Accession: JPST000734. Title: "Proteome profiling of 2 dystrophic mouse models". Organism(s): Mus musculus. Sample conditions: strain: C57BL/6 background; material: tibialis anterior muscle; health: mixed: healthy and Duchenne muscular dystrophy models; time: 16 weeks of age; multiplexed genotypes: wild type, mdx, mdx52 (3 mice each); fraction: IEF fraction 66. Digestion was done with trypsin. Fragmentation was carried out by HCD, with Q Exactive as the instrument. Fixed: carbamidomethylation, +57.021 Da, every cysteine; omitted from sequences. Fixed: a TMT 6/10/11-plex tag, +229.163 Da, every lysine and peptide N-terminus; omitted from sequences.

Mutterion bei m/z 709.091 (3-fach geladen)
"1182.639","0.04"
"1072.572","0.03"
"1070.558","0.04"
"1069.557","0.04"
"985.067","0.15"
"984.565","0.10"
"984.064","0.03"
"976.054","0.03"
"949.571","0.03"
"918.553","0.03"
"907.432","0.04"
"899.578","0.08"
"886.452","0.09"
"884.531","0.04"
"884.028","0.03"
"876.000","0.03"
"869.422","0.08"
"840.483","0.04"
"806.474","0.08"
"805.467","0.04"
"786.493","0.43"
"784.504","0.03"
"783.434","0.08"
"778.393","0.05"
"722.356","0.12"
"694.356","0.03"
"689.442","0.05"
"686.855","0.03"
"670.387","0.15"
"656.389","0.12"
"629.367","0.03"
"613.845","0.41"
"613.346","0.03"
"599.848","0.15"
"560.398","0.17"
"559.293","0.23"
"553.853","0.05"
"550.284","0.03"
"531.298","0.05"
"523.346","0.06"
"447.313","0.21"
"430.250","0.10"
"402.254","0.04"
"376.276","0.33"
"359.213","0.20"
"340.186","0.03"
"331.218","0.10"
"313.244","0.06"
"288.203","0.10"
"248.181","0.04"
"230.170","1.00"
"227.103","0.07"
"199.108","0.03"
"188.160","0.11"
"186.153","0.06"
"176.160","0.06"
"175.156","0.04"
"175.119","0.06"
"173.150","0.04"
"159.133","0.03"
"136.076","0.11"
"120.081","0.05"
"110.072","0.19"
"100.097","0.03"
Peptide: EAEYFKLPELAK (99%)
Modifications: only the fixed ones; Calculated monoisotopic mass: 2124.2439 Da; Explained intensity: 66%; Backbone bonds with an ion: 11 of 11; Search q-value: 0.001; Protein match: Potassium channel tetramerisation domain containing 12b (Kctd12b, Q8C7J6); Location: 103-114; Organism: Mus musculus
Identified fragments:
120.081: F immonium
136.076: Y immonium
199.108: internal-PE-28
227.103: internal-PE
230.170: cleaved tag
331.218: a1
340.186: internal-LPE
359.213: b1
376.276: y1
402.254: a2
430.250: b2
447.313: y2
531.298: a3
559.293: b3
560.398: y3
613.845: b6(2+)
670.387: b7(2+)
689.442: y4
694.356: a4
722.356: b4
783.434: b9(2+)
786.493: y5
869.422: b5
884.028: y11(2+)
884.531: y11(2+) M+1
899.578: y6